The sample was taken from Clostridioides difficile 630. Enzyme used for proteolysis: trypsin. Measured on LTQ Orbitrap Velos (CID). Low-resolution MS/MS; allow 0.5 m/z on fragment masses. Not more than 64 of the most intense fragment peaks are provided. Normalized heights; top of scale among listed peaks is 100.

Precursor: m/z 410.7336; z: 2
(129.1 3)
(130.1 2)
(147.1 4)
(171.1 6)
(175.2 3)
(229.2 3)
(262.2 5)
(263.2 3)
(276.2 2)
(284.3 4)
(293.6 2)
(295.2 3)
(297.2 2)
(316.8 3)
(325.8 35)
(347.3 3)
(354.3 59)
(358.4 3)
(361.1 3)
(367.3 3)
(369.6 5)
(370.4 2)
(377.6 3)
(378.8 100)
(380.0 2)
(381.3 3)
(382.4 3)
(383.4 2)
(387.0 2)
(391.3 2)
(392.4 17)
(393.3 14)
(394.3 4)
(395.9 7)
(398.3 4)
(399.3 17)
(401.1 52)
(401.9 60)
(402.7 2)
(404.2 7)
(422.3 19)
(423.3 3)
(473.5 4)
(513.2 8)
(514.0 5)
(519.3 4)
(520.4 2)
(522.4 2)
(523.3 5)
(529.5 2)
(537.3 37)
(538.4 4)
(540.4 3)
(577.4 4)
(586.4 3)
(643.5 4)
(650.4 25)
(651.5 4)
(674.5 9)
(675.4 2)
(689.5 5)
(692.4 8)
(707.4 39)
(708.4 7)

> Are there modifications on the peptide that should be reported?
Yes. On the peptide: oxidation on M5.

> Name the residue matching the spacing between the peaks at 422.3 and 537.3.
The spacing comes out at 115.0. That corresponds to aspartate (D), residue mass 115.0.

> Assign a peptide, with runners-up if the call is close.
- LGIDM[+15.9949]KK: near certain

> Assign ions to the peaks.
mz,ion
129.1,y1-H2O
171.1,b2
284.3,b3
325.8,y5^2
354.3,y6^2
381.3,b4-H2O
399.3,b4
401.9,p-H2O^2
422.3,y3
423.3,y3 isotope
519.3,y4-H2O
537.3,y4
538.4,y4 isotope
650.4,y5
651.5,y5 isotope
674.5,b6
675.4,b6 isotope
689.5,y6-H2O
707.4,y6
708.4,y6 isotope

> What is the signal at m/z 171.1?
For m/z 171.1, the assignment is b2: the first 2 residues (LG), charge 1+.

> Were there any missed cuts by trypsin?
Missed cleavage count: 1; located after K6.

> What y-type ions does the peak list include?
y3, y4, y5 and y6.

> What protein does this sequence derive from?
NAD-specific glutamate dehydrogenase (gluD, P27346), residues 206 to 212; the same sequence is also encoded elsewhere (other genes: 1).